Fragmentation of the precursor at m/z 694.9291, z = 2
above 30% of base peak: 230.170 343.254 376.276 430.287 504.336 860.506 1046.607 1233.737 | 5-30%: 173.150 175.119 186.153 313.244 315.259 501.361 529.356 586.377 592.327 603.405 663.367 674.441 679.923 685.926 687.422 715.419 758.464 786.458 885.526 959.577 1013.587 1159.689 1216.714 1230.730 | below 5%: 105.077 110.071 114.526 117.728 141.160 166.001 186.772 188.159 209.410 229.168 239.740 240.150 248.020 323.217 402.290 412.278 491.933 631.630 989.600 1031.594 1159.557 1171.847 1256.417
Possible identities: {"(+229.16)-LSVGEAVQK(+229.16)": "99%"}
Modified residues: a TMT 6/10/11-plex tag on the N-terminus and a TMT 6/10/11-plex tag on K9 | Precursor mass error: -0.3 ppm | Matched intensity: 72% | Bond coverage: 8 of 8 | Protein match: Envoplakin (EVPL, A0A8P0SAJ2) | Protein positions: 1954-1962 | Taxon: Canis lupus | Precursor neutral mass: 1387.844 Da | Stretches of unproven order: none
Annotated peaks:
tag ion	230.170
a1+	315.259
b1+	343.254
y1+	376.276
a2+	402.290
b2-H2O+	412.278
b2+	430.287
a3+	501.361
y2+	504.336
b3+	529.356
b4+	586.377
y3+	603.405
y4+	674.441
precursor-H2O++	685.926
a5+	687.422
b5+	715.419
a6+	758.464
b6+	786.458
y6+	860.506
b7+	885.526
y7+	959.577
b8+	1013.587
y8+	1046.607

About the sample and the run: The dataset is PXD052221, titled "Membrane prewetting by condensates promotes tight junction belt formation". Sample source (organism): Canis lupus familiaris. Sample conditions: strain: MDCK-II. The digestion used trypsin. Mass spectrometer: Orbitrap Fusion Lumos.